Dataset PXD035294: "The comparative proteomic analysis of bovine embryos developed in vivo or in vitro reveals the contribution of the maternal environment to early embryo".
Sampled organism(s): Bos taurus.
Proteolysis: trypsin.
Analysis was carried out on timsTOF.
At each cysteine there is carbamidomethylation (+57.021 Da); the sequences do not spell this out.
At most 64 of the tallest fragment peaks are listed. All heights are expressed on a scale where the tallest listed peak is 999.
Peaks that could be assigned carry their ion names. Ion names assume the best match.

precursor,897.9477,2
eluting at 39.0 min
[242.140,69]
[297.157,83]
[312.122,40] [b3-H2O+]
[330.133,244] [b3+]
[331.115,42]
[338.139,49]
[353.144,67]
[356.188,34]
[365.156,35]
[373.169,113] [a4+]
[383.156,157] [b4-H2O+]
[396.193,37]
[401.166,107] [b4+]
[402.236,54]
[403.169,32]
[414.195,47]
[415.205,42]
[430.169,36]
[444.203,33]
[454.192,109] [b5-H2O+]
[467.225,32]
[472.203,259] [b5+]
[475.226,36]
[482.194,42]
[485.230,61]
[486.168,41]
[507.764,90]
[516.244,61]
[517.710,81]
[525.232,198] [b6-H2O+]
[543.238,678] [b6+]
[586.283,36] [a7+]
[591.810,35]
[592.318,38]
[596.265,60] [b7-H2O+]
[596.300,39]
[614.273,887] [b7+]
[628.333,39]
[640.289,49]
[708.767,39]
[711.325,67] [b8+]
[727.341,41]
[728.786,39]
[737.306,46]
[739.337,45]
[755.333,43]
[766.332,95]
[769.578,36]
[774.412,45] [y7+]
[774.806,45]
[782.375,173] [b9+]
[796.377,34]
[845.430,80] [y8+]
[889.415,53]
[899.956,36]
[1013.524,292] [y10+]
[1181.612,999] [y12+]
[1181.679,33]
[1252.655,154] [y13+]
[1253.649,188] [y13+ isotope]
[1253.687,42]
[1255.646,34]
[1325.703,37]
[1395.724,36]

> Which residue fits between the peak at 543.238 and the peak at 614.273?
The peaks are 71.035 apart, matching alanine (A) with residue mass 71.037.

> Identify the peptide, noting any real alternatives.
- EEAAAAAPAPAADDQGVLK [99%]